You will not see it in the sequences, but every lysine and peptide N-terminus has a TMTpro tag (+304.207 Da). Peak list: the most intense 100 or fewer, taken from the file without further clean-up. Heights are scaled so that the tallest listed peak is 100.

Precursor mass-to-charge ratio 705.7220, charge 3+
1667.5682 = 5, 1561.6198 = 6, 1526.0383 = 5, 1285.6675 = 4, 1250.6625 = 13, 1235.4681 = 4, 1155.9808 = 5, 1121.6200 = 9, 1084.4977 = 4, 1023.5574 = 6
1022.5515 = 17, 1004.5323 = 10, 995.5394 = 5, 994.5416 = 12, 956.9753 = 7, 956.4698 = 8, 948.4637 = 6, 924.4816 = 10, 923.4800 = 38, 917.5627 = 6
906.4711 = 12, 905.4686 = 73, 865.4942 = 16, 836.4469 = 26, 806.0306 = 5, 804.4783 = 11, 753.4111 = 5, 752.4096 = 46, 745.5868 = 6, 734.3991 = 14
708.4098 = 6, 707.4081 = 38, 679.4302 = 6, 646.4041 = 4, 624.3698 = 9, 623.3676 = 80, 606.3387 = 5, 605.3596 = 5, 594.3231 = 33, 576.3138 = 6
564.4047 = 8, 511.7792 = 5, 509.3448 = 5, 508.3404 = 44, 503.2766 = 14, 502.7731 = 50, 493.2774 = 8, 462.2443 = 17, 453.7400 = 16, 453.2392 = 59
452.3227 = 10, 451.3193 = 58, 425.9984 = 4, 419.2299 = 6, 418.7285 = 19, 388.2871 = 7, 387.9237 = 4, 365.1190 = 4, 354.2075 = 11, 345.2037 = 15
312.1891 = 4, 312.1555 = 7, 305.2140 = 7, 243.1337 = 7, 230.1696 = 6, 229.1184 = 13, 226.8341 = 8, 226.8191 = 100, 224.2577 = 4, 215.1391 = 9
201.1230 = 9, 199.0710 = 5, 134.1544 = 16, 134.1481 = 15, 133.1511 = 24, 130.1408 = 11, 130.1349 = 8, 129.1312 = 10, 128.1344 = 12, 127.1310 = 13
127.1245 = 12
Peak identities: 451.3193 = y(1), 508.3404 = y(2), 623.3676 = y(3), 312.1891 = y(3)++, 752.4096 = y(4), 865.4942 = y(5), 994.5416 = y(6), 493.2774 = b(2), 594.3231 = b(3), 707.4081 = b(4), 836.4469 = b(5), 923.4800 = b(6), 1022.5515 = b(7), 1121.6200 = b(8), 1250.6625 = b(9), 605.3596 = y(3)-H2O, 606.3387 = y(3)-NH3, 734.3991 = y(4)-H2O, 576.3138 = b(3)-H2O, 905.4686 = b(6)-H2O, 1004.5323 = b(7)-H2O, 201.1230 = int VE-CO, 215.1391 = int TL, 229.1184 = int VE, 243.1337 = int LE, 305.2140 = whole tag, 127.1245 = reporter ion, 127.1310 = reporter ion, 128.1344 = reporter ion, 129.1312 = reporter ion, 130.1349 = reporter ion, 130.1408 = reporter ion, 133.1511 = reporter ion, 134.1481 = reporter ion, 134.1544 = reporter ion, 452.3227 = y(1) iso1, 509.3448 = y(2) iso1, 624.3698 = y(3) iso1, 708.4098 = b(4) iso1, 753.4111 = y(4) iso1, 906.4711 = b(6)-H2O iso1, 924.4816 = b(6) iso1, 995.5394 = y(6) iso1, 1023.5574 = b(7) iso1
Potential peptides:
1. GMTLESVVELEN[+0.9840]GK	near certain
PTMs: deamidation on N12; Formula: C79[13C]14H157N17[15N]4O31S; Backbone bonds with an ion: 12 of 13; Residues whose order the peaks leave open: G1-M2

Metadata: The digesting enzyme was trypsin. Data were collected on Orbitrap Fusion Lumos.